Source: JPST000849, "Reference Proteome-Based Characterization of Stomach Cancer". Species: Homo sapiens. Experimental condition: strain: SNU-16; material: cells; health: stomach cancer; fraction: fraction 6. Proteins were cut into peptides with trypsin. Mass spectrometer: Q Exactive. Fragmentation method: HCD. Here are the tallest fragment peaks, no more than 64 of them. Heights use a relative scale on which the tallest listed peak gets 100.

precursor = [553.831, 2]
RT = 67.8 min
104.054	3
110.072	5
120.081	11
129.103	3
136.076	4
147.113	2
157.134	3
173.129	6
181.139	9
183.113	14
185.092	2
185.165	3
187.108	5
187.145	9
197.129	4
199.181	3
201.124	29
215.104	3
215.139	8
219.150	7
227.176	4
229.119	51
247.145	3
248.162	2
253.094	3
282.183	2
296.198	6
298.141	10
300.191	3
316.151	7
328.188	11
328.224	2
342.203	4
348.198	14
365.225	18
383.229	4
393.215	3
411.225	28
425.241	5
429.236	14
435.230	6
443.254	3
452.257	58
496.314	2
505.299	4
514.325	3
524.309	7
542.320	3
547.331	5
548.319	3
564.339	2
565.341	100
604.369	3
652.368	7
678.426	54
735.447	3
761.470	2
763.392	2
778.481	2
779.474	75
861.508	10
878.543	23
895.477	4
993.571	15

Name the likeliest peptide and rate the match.
1. LDVTILSPSR(+6.02)	0.99

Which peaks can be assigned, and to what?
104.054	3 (?)
110.072	5 (?)
120.081	11 (?)
129.103	3 (?)
136.076	4 (?)
147.113	2 (?)
157.134	3 (?)
173.129	6 (?)
181.139	9 (y1)
183.113	14 (?)
185.092	2 (internal SP)
185.165	3 (?)
187.108	5 (internal DV-CO)
187.145	9 (internal TI-CO)
197.129	4 (internal TI-H2O)
199.181	3 (internal IL-CO)
201.124	29 (a2)
215.104	3 (internal DV)
215.139	8 (internal TI)
219.150	7 (?)
227.176	4 (internal IL)
229.119	51 (b2)
247.145	3 (?)
248.162	2 (?)
253.094	3 (?)
282.183	2 (?)
296.198	6 (?)
298.141	10 (internal DVT-H2O)
300.191	3 (a3)
316.151	7 (internal DVT)
328.188	11 (b3)
328.224	2 (internal TIL)
342.203	4 (?)
348.198	14 (y3-NH3)
365.225	18 (y3)
383.229	4 (?)
393.215	3 (?)
411.225	28 (b4-H2O)
425.241	5 (?)
429.236	14 (b4)
435.230	6 (y4-NH3)
443.254	3 (?)
452.257	58 (y4)
496.314	2 (?)
505.299	4 (?)
514.325	3 (a5)
524.309	7 (b5-H2O)
542.320	3 (b5)
547.331	5 (y5-H2O)
548.319	3 (y5-NH3)
564.339	2 (?)
565.341	100 (y5)
604.369	3 (?)
652.368	7 (?)
678.426	54 (y6)
735.447	3 (?)
761.470	2 (y7-H2O)
763.392	2 (?)
778.481	2 (?)
779.474	75 (y7)
861.508	10 (y8-NH3)
878.543	23 (y8)
895.477	4 (?)
993.571	15 (y9)

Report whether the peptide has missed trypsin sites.
Zero.